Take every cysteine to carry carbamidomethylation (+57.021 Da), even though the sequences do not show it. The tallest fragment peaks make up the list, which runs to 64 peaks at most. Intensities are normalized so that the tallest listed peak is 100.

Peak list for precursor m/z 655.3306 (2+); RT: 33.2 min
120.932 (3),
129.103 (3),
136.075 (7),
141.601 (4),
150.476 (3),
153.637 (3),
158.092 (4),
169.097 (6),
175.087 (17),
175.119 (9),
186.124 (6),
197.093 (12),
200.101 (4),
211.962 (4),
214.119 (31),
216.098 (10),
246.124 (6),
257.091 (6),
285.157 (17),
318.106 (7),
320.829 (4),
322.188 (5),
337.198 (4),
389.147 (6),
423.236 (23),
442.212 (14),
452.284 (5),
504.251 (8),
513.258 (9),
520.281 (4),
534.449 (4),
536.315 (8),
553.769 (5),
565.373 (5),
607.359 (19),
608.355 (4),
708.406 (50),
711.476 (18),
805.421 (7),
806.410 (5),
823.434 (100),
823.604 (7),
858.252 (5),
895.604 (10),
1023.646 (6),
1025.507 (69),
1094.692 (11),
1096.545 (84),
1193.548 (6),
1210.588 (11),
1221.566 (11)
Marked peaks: {"158.092": "y1-NH3", "175.119": "y1", "186.124": "a2", "197.093": "b2-NH3", "214.119": "b2", "285.157": "b3", "322.188": "y2", "389.147": "internal AW(ox)D", "423.236": "y3", "504.251": "y8-H2O++", "513.258": "y8++", "607.359": "y5", "708.406": "y6", "805.421": "y7-H2O", "806.410": "y7-NH3", "823.434": "y7", "1025.507": "y8", "1096.545": "y9", "1210.588": "y10"}
Proposed peptides:
1. VNAW(ox)DTALTFR [strong, 90%]
Calculated mass: 1308.6463 Da; Mass error: +0.3 ppm; Matched intensity: 69%; Bond coverage: 9 of 10; Neutral mass: 1308.647 Da

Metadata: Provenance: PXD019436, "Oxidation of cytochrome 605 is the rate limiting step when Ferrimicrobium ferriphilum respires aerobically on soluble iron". The sample comes from Ferrimicrobium acidiphilum DSM 19497. Digestion was done with trypsin. The mass spectrometer used was Orbitrap Fusion, with HCD as the fragmentation method.